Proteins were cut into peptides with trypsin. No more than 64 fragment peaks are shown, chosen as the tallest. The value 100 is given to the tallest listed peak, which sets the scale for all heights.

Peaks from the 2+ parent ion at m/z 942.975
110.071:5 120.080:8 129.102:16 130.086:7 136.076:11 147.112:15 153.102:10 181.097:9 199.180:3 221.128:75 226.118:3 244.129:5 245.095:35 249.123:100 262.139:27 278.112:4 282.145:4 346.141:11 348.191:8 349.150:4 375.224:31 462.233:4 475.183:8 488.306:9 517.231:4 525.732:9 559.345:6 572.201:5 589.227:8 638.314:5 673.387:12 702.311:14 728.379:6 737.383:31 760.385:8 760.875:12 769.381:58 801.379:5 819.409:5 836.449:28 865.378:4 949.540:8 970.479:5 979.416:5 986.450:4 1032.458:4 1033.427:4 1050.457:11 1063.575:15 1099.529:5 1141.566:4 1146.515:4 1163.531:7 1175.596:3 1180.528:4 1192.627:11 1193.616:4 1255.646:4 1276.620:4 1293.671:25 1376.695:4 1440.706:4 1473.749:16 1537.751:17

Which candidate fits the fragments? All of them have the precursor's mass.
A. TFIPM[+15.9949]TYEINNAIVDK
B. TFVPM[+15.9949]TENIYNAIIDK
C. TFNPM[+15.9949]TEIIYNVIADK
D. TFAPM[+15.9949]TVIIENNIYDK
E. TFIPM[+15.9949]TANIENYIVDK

Select B (TFVPM[+15.9949]TENIYNAIIDK). Per candidate, the matched b and y ions number 3 for A, 16 for B, 3 for C, 3 for D and 3 for E.

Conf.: 0.99
Peak annotations:
| m/z | ion |
|---|---|
| 147.112 | y1 |
| 262.139 | y2 |
| 375.224 | y3 |
| 488.306 | y4 |
| 559.345 | y5 |
| 673.387 | y6 |
| 836.449 | y7 |
| 949.540 | y8 |
| 1063.575 | y9 |
| 1192.627 | y10 |
| 1293.671 | y11 |
| 1440.706 | y12 |
| 1537.751 | y13 |
| 769.381 | y13 2+ |
| 249.123 | b2 |
| 348.191 | b3 |
| 129.102 | y1-H2O |
| 130.086 | y1-NH3 |
| 244.129 | y2-H2O |
| 1175.596 | y10-NH3 |
| 1376.695 | y12-CH4SO |
| 1473.749 | y13-CH4SO |
| 737.383 | y13-CH4SO 2+ |
| 760.875 | y13-NH3 2+ |
| 221.128 | a2 |
| 245.095 | int. PM[+15.9949] |
| 278.112 | int. YN |
| 346.141 | int. PM[+15.9949]T |
| 349.150 | int. YNA |
| 462.233 | int. IYNA |
| 475.183 | int. PM[+15.9949]TE |
| 589.227 | int. PM[+15.9949]TEN |
| 702.311 | int. PM[+15.9949]TENI |
| 120.080 | imm(F) |
| 136.076 | imm(Y) |